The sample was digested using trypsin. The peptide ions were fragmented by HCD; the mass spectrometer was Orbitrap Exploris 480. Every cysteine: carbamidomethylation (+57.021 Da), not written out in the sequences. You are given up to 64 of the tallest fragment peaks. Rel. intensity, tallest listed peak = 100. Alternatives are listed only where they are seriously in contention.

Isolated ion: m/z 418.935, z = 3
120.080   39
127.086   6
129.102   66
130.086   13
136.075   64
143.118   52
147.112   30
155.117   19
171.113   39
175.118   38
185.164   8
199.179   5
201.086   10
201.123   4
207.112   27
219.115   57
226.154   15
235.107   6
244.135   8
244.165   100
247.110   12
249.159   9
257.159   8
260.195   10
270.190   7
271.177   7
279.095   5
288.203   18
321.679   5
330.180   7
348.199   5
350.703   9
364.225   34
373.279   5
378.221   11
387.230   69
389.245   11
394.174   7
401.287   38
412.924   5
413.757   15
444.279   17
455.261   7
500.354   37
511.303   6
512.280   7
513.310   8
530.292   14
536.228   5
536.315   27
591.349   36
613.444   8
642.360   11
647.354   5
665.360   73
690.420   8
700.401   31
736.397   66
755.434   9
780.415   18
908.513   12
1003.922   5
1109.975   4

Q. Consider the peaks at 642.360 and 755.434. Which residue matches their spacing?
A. The gap is 113.074, which matches leucine or isoleucine (L/I), residue mass 113.084.

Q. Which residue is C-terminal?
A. Arginine [R].

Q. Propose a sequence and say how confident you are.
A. RLKDELVLLR [almost certain, 99%]

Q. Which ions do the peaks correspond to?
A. b2-NH3²⁺ = 127.09, y1 = 175.12, b4²⁺ = 257.16, b2 = 270.19, y2-NH3 = 271.18, y2 = 288.20, b5²⁺ = 321.68, b6²⁺ = 378.22, y3 = 401.29, p-H2O³⁺ = 412.92, y4 = 500.35, b4 = 513.31, y5 = 613.44, b5 = 642.36, b6 = 755.43